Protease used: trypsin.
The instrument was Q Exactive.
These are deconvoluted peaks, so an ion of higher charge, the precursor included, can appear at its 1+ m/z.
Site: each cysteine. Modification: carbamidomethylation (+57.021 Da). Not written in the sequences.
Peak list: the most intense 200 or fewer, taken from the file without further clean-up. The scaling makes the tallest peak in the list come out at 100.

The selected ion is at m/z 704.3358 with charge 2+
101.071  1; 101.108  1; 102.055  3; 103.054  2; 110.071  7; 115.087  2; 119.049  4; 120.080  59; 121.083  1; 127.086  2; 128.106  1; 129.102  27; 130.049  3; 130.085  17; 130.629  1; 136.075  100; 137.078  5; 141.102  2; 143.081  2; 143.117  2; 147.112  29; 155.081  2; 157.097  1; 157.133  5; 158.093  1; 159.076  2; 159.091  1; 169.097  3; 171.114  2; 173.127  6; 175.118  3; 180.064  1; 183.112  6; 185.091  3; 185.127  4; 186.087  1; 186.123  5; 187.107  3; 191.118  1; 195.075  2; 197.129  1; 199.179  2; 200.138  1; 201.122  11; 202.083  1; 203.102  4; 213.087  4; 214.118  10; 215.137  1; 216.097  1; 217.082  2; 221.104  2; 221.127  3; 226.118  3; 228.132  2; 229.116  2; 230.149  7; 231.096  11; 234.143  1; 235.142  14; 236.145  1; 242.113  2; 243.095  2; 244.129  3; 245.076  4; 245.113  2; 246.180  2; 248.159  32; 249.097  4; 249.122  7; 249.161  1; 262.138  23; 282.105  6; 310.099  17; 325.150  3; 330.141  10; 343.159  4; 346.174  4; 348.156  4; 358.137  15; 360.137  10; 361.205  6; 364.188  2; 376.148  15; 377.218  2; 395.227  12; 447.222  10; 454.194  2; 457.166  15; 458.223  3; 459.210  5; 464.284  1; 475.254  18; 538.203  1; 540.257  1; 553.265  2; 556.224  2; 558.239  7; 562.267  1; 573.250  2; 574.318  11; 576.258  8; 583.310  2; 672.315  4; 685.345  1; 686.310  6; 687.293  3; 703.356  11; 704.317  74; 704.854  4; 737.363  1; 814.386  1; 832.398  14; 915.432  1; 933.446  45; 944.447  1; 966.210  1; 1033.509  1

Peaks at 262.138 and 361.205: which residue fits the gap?
Difference 99.067, in line with valine (V) (residue mass 99.068).

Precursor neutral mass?
With 1.00728 as the proton mass, (m/z − 1.00728) × 2 = 1406.657 Da.

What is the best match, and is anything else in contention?
[Gln->pyro-Glu]-QTYVTEEVNVDK
Match probability: 99%

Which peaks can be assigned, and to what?
101.071 → immonium Q
101.108 → immonium K
102.055 → immonium E
129.102 → y1-18
130.085 → y1-17
136.075 → immonium Y
137.078 → immonium Y iso1
147.112 → y1
173.127 → internal VT-28
183.112 → internal VT-18
185.091 → a2
186.123 → internal VN-28
195.075 → b2-18
201.122 → internal VT
203.102 → internal TE-28
213.087 → b2
214.118 → internal VN
229.116 → internal EV
231.096 → internal TE
244.129 → y2-18
245.113 → y2-17
262.138 → y2
325.150 → internal EVN-18
343.159 → internal EVN
348.156 → a3
358.137 → b3-18
360.137 → internal TEE
361.205 → y3
376.148 → b3
458.223 → y4-17
475.254 → y4
574.318 → y5
576.258 → b5
685.345 → y6-18
687.293 → b6-18
814.386 → y7-18
832.398 → y7
915.432 → y8-18
933.446 → y8

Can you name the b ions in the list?
b2, b3 and b5.

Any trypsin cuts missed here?
No missed sites.